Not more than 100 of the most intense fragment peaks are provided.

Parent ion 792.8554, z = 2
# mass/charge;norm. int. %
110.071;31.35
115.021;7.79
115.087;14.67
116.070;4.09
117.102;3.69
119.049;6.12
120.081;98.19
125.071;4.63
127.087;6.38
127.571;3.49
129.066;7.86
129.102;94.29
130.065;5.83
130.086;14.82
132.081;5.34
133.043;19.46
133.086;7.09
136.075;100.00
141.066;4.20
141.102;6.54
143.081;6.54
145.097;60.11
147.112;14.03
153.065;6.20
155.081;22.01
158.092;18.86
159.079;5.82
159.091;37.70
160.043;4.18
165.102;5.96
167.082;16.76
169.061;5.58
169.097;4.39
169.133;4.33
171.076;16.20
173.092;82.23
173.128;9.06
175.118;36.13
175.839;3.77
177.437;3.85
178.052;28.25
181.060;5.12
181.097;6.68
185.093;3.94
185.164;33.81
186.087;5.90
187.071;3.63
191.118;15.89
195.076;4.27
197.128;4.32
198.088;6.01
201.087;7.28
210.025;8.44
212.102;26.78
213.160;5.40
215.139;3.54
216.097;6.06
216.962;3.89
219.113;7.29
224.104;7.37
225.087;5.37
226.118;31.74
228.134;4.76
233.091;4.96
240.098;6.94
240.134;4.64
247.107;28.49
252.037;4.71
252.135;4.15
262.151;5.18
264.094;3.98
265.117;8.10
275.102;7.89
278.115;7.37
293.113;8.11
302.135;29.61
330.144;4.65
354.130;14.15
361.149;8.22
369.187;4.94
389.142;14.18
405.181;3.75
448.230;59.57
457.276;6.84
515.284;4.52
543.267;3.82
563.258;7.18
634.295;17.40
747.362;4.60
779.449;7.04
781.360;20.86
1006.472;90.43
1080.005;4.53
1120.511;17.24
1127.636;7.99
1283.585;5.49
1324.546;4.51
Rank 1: TAEYNPQFADWSR [0.99]
PTMs: none | Molecular formula: C71H97N19O23 | Mass error: -2.7 ppm | Matched intensity: 57% | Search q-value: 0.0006 | Species: Xenopus laevis | Measured neutral mass: 1583.696 Da
Assignments: 175.118: y1, 262.151: y2, 448.230: y3, 563.258: y4, 634.295: y5, 781.360: y6, 1006.472: y8, 1120.511: y9, 1283.585: y10, 173.092: b2, 302.135: b3, 158.092: y1-NH3, 155.081: b2-H2O, 145.097: a2, 187.071: AD internal, 191.118: FA-CO internal, 201.087: AE internal, 212.102: NP internal, 219.113: FA internal, 226.118: PQ internal, 265.117: EY-CO internal, 275.102: EY-H2O internal, 278.115: YN internal, 293.113: EY internal, 389.142: DWS internal, 120.081: Imm-F, 136.075: Imm-Y, 159.091: Imm-W

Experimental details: Species: Xenopus laevis. Sample conditions: material: oocyte lysate, cross-linked, size-exclusion void-volume fractions; time: stage II oocyte. Proteolytic enzyme: trypsin. These spectra were measured on Q Exactive.